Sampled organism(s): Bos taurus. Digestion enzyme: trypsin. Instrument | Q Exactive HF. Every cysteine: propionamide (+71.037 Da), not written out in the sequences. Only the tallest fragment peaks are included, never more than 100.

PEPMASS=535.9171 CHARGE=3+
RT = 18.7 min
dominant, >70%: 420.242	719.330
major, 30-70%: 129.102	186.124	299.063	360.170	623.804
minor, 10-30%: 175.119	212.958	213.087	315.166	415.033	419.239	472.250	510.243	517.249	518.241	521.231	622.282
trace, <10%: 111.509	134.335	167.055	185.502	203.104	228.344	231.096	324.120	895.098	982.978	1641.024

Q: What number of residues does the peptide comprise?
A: The peptide has 15 residues.

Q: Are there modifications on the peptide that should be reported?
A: Yes, list acetylation on the N-terminus.

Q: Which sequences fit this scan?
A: {"[Acetyl]-STENVEGKPTSSGDR": 0.99}

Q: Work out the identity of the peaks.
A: 175.119 [y1] | 521.231 [y5] | 622.282 [y6] | 719.330 [y7] | 360.170 [y7²⁺] | 517.249 [y10²⁺] | 623.804 [y12²⁺] | 231.096 [b2] | 213.087 [b2-H2O] | 203.104 [a2] | 315.166 [int. EGK]

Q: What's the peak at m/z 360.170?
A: The peak at m/z 360.170 comes from y7²⁺, that is, the last 7 residues (PTSSGDR), charge 2+.

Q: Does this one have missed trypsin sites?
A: No.

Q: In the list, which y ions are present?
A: y1, y5, y6, y7, y10 and y12.